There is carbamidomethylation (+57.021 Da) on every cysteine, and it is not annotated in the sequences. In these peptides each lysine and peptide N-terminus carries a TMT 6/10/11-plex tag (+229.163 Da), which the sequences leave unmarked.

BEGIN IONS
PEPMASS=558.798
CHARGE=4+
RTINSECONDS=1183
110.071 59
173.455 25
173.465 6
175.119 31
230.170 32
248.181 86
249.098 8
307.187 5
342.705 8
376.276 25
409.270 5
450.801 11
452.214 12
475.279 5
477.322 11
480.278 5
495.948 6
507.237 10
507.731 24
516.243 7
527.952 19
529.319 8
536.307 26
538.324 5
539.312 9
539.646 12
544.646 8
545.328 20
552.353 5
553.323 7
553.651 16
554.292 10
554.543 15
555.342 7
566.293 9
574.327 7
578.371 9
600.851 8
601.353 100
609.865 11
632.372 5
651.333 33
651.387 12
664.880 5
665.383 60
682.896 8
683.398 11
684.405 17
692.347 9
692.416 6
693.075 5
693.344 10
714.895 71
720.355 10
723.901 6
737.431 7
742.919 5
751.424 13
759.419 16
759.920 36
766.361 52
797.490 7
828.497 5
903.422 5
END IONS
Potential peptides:
1. LKAEWDQHN[+0.9840]DCK - 0.99
Formula: C89[13C]12H157N22[15N]3O29S; Calculated monoisotopic mass: 2231.1613 Da; Matched intensity: 46%; Cleavages seen: 7 of 11; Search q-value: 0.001; Taxon: Homo sapiens; Stretches of unproven order: L1-E4, W5-D6
What each peak is: {"110.071": "imm(H)", "230.170": "tag ion", "376.276": "y1", "450.801": "b4++", "452.214": "y5++", "507.237": "y6-H2O++", "507.731": "y6-NH3++", "516.243": "y6++", "527.952": "b9+++", "536.307": "y2", "554.292": "parent-H2O++++", "554.543": "parent-NH3++++", "566.293": "b10+++", "601.353": "b6++", "651.333": "y3", "665.383": "b7++", "766.361": "y4", "903.422": "y5"}

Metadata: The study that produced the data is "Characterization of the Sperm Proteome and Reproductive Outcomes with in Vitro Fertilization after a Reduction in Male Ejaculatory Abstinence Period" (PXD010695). Sample source (organism): Homo sapiens. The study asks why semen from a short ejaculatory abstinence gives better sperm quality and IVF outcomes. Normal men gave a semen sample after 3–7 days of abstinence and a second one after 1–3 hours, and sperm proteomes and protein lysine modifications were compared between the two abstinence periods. The sample: material: sperm from semen; clinical group: normal. Cleaved with trypsin. MS/MS on Orbitrap Fusion, fragmentation by HCD.